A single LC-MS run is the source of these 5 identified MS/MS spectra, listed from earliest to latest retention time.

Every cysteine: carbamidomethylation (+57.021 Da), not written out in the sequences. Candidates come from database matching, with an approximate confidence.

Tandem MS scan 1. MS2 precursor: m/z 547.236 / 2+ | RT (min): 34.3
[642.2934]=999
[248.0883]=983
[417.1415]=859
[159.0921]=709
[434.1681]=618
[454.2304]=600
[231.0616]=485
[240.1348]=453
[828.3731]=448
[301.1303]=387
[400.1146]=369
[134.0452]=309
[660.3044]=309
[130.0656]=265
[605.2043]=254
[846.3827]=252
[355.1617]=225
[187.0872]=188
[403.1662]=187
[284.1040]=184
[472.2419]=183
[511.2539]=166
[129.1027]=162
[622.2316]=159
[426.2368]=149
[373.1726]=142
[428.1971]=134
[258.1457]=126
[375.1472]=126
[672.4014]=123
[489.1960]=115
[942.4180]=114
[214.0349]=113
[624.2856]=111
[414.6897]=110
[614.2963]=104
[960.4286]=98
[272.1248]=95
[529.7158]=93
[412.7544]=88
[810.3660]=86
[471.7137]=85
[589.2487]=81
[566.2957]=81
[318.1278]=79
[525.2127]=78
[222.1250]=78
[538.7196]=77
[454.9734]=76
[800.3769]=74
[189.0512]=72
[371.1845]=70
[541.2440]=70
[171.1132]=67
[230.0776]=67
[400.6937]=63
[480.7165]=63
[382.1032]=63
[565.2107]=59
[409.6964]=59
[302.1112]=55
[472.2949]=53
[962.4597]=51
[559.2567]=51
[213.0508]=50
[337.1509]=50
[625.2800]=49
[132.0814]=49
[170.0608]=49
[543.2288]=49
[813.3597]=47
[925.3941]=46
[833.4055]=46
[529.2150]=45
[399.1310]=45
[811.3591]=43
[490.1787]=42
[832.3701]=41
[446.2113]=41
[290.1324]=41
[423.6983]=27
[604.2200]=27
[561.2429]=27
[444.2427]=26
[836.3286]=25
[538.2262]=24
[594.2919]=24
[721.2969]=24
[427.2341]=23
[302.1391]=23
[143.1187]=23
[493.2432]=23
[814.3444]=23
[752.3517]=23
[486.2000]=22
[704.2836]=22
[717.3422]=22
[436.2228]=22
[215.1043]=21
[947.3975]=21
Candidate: EKDVGMWND, 0.99
Share of listed intensity explained: 70% | Taxon: Homo sapiens | Measured neutral mass: 1092.457 Da
Identified fragments:
mz,ion
134.0452,y1+
248.0883,y2+
434.1681,y3+
565.2107,y4+
622.2316,y5+
721.2969,y6+
836.3286,y7+
258.1457,b2+
373.1726,b3+
472.2419,b4+
660.3044,b6+
846.3827,b7+
423.6983,b7++
960.4286,b8+
480.7165,b8++
230.0776,y2-H2O+
231.0616,y2-NH3+
417.1415,y3-NH3+
604.2200,y5-H2O+
605.2043,y5-NH3+
947.3975,y8-NH3+
240.1348,b2-H2O+
355.1617,b3-H2O+
454.2304,b4-H2O+
511.2539,b5-H2O+
642.2934,b6-H2O+
828.3731,b7-H2O+
414.6897,b7-H2O++
942.4180,b8-H2O+
471.7137,b8-H2O++
538.2262,prec-H2O++
538.7196,prec-NH3++
215.1043,int(DV)
272.1248,int(DVG)
290.1324,int(MW-CO)
301.1303,int(WN)
318.1278,int(MW)
375.1472,int(GMW)
403.1662,int(DVGM)
489.1960,int(GMWN)
159.0921,imm. W

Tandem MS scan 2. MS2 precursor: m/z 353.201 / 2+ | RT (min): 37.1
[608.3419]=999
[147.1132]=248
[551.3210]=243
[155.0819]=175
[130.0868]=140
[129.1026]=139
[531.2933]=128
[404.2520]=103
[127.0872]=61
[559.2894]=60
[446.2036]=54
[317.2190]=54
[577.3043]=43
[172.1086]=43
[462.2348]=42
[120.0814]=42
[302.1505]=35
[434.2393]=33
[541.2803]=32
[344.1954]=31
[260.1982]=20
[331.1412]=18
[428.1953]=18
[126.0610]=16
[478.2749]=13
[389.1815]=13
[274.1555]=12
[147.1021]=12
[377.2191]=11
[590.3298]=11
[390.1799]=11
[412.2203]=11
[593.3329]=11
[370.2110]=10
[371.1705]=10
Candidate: PGSFGIK, 0.85 / PGFSGIK, 0.10
Two adjacent residues could be the other way round.
Share of listed intensity explained: 85% | Measured neutral mass: 704.387 Da
Identified fragments, taking the likeliest candidate:
mz,ion
147.1132,y1+
260.1982,y2+
317.2190,y3+
551.3210,y5+
608.3419,y6+
155.0819,b2+
389.1815,b4+
446.2036,b5+
559.2894,b6+
129.1026,y1-H2O+
130.0868,y1-NH3+
590.3298,y6-H2O+
371.1705,b4-H2O+
428.1953,b5-H2O+
541.2803,b6-H2O+
127.0872,a2+
531.2933,a6+
344.1954,prec-H2O++
120.0814,imm. F

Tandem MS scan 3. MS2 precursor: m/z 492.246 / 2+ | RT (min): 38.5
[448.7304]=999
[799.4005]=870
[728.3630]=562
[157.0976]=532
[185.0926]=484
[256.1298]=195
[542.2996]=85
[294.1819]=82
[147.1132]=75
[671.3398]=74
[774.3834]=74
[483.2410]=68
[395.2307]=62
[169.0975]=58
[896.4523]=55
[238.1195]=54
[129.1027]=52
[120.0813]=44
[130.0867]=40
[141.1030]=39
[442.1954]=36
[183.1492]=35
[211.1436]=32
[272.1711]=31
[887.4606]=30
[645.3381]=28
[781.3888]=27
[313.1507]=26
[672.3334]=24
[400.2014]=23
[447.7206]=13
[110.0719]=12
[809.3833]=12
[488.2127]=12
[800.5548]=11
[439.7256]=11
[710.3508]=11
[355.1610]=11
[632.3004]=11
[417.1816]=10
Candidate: SPAGEFTFK, 0.99
Share of listed intensity explained: 93% | Taxon: Homo sapiens | Measured neutral mass: 982.477 Da
Identified fragments:
mz,ion
147.1132,y1+
294.1819,y2+
395.2307,y3+
542.2996,y4+
671.3398,y5+
728.3630,y6+
799.4005,y7+
400.2014,y7++
896.4523,y8+
448.7304,y8++
185.0926,b2+
256.1298,b3+
313.1507,b4+
442.1954,b5+
129.1027,y1-H2O+
130.0867,y1-NH3+
710.3508,y6-H2O+
781.3888,y7-H2O+
439.7256,y8-H2O++
238.1195,b3-H2O+
157.0976,a2+
483.2410,prec-H2O++
141.1030,int(PA-CO)
169.0975,int(PA)
355.1610,int(PAGE)
120.0813,imm. F

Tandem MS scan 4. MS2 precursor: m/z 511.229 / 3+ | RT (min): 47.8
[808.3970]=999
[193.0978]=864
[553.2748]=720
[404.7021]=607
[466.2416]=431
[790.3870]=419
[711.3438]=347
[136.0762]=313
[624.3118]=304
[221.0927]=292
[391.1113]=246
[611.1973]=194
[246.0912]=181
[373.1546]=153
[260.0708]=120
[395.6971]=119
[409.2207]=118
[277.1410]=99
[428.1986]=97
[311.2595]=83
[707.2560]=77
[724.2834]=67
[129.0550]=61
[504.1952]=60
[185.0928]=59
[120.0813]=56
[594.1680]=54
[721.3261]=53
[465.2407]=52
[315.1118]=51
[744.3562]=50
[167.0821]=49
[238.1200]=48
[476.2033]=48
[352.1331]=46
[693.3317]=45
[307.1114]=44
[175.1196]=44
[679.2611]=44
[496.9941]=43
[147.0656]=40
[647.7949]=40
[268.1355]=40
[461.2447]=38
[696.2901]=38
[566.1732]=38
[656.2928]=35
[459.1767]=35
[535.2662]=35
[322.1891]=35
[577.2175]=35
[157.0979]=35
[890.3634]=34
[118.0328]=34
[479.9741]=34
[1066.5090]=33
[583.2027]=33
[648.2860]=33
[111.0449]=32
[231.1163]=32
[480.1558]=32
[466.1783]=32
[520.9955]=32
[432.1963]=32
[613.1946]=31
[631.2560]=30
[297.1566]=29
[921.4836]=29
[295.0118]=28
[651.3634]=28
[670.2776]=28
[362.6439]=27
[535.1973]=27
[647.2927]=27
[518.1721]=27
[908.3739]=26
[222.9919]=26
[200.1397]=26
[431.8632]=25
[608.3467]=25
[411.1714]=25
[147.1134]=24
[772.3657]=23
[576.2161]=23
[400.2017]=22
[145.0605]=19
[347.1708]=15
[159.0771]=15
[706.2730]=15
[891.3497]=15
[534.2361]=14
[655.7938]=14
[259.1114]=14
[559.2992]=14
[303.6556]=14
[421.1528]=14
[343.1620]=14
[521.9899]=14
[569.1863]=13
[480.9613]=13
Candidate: [Acetyl]-YMNCLPSASGSFR, 0.99
Share of listed intensity explained: 61% | Taxon: Homo sapiens | Measured neutral mass: 1530.665 Da
Identified fragments:
mz,ion
175.1196,y1+
322.1891,y2+
409.2207,y3+
466.2416,y4+
553.2748,y5+
277.1410,y5++
624.3118,y6+
711.3438,y7+
808.3970,y8+
404.7021,y8++
921.4836,y9+
461.2447,y9++
611.1973,b4+
724.2834,b5+
908.3739,b7+
535.2662,y5-H2O+
268.1355,y5-H2O++
303.6556,y6-H2O++
693.3317,y7-H2O+
347.1708,y7-H2O++
790.3870,y8-H2O+
395.6971,y8-H2O++
594.1680,b4-NH3+
706.2730,b5-H2O+
707.2560,b5-NH3+
890.3634,b7-H2O+
583.2027,a4+
696.2901,a5+
145.0605,int(SG)
157.0979,int(PS-CO)
159.0771,int(SA)
167.0821,int(PS-H2O)
185.0928,int(PS)
246.0912,int(MN)
343.1620,int(PSAS)
120.0813,imm. F
136.0762,imm. Y

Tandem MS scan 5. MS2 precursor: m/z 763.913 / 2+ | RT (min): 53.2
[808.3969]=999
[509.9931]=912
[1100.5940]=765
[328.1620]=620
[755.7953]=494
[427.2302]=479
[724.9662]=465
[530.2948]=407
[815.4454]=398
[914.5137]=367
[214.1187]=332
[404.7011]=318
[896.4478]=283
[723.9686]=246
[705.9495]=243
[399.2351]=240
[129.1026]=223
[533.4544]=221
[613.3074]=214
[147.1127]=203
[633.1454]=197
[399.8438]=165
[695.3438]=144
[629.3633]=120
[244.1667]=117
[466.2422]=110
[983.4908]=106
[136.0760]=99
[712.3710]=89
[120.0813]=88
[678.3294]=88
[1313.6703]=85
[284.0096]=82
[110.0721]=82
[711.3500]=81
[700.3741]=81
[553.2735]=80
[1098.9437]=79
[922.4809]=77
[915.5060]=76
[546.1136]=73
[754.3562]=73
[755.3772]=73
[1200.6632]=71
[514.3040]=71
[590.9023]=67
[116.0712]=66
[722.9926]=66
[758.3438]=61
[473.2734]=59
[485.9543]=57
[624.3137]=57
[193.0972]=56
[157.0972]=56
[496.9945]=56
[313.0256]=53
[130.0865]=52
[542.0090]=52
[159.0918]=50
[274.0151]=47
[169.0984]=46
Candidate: VNNVWVWVGTQKP, 0.99
Share of listed intensity explained: 38% | Taxon: Homo sapiens | Measured neutral mass: 1525.811 Da
Identified fragments:
mz,ion
116.0712,y1+
244.1667,y2+
473.2734,y4+
530.2948,y5+
629.3633,y6+
815.4454,y7+
914.5137,y8+
1100.5940,y9+
214.1187,b2+
328.1620,b3+
427.2302,b4+
613.3074,b5+
712.3710,b6+
695.3438,b6-NH3+
399.2351,a4+
159.0918,imm. W

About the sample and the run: Taxonomy: Homo sapiens. The fragmentation method was HCD.